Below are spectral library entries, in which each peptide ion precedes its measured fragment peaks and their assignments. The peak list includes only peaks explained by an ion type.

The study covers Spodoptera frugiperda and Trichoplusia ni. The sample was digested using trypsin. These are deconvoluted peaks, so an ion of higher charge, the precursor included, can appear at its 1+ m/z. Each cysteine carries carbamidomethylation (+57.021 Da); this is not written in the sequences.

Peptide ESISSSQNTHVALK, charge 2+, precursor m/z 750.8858
147.113	21	y1
217.083	17	b2
312.154	15	b3-H2O
331.232	13	y3
430.304	15	y4
742.383	16	precursor-NH3++
782.465	12	y7
910.501	15	y8
997.531	32	y9
1084.571	38	y10
1171.608	100	y11
Confidence: 0.99

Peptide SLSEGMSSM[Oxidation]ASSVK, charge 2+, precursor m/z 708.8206
147.113	8	y1
173.129	100	a2
189.087	14	int SE-CO
199.072	5	int SE-H2O
201.124	45	b2
217.082	20	int SE
246.182	3	y2
270.145	14	b3-H2O
274.104	27	int SEG
288.156	14	b3
333.214	9	y3
399.188	5	b4-H2O
420.246	11	y4
456.213	6	b5-H2O
491.286	12	y5
574.323	3	y6-CH4SO
638.314	6	y6
661.354	11	y7-CH4SO
725.351	21	y7
748.386	35	y8-CH4SO
794.377	3	y8-H2O
812.384	71	y8
879.424	14	y9-CH4SO
936.447	51	y10-CH4SO
943.423	23	y9
1000.445	90	y10
1065.487	19	y11-CH4SO
1111.481	6	y11-H2O
1129.488	26	y11
1152.520	49	y12-CH4SO
1198.508	4	y12-H2O
1216.521	60	y12
Confidence: 0.99

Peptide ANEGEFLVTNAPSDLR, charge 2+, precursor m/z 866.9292
120.081	4	Imm-F
169.060	4	b2-NH3
175.118	9	y1
186.088	11	b2
187.072	2	int EG
244.093	5	int NE
261.160	4	int FL
288.203	47	y2
298.102	7	b3-NH3
301.116	2	int NEG
315.130	6	b3
316.117	2	int EGE
334.140	5	int GEF
355.124	7	b4-NH3
372.150	2	b4
430.157	2	int NEGE
484.171	6	b5-NH3
501.193	4	b5
570.294	5	y5-NH3
587.316	32	y5
658.353	18	y6
744.322	7	b7-NH3
772.392	31	y7
873.444	100	y8
954.503	2	y9-H2O
955.489	4	y9-NH3
972.513	89	y9
1068.579	4	y10-NH3
1085.598	56	y10
1232.667	51	y11
1361.711	9	y12
1418.724	23	y13
Confidence: 0.99

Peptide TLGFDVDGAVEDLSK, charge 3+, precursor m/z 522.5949
120.081	4	Imm-F
129.102	4	y1-H2O
147.112	4	y1
187.144	48	a2
201.124	4	int LS
215.140	18	b2
229.119	5	int VE
234.145	24	y2
244.094	8	int DGA
272.161	4	b3
320.124	22	int GFD
344.146	8	int VED
347.229	15	y3
462.257	18	y4
534.257	22	b5
573.290	14	y5-H2O
591.300	100	y5
615.312	4	b6-H2O
633.325	11	b6
690.368	99	y6
761.406	8	y7
805.370	5	b8
818.427	32	y8
858.403	8	b9-H2O
915.443	4	y9-H2O
933.455	30	y9
Confidence: 0.99

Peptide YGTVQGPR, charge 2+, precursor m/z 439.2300
136.076	100	Imm-Y
175.119	8	y1
193.098	5	a2
221.092	9	b2
255.144	7	y2-NH3
304.129	8	b3-H2O
322.139	6	b3
329.193	24	y3
457.253	66	y4
556.322	25	y5
657.369	40	y6
696.377	8	y7-H2O
714.388	94	y7
Confidence: 0.99

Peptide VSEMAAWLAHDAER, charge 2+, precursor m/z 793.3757
169.097	8	b2-H2O
187.107	12	b2
298.140	17	b3-H2O
316.149	13	b3
375.201	11	y3
627.283	33	y5
698.323	50	y6
811.405	60	y7
997.477	79	y8
1068.523	100	y9
1139.556	54	y10
Confidence: 0.99